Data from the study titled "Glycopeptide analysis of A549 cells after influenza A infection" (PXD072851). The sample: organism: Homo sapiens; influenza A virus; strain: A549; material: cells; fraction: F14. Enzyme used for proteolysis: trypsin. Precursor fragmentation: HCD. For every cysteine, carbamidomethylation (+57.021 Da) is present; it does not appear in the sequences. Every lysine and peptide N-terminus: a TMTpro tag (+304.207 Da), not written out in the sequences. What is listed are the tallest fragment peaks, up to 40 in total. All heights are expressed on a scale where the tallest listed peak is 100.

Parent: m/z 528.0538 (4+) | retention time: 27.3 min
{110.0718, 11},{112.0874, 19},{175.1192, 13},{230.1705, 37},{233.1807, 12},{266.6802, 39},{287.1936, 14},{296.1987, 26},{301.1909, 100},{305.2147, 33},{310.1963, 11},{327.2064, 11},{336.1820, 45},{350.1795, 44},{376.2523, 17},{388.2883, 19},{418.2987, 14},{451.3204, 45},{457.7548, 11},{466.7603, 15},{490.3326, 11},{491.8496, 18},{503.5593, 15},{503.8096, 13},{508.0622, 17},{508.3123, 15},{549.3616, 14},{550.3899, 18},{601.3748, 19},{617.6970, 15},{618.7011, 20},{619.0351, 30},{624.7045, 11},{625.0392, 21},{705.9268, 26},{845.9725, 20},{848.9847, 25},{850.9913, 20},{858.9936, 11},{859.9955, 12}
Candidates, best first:
* ARS[Phospho]PTDDKVK (99%)
Calculated mass: 2108.1813 Da; Mass error: +2.3 ppm; Intensity explained: 48%; Source protein: Serine/threonine-protein kinase PRP4 homolog (PRP4K, Q13523); Neutral mass: 2108.186 Da; Residues whose order the peaks leave open: P4-D6
Matched peaks:
b3-H3PO4++ 301.19
y1 451.32
b3++ 350.18
b2++ 266.68
whole tag 305.21
y7++ 705.93
immonium R-NH3 112.09
b3-H3PO4 601.37
y2 550.39
y3++ 491.85
b1 376.25
p-H3PO4++++ 503.56
y4++ 549.36
p-H3PO4++++ isotope 503.81
b6-H3PO4++ 457.75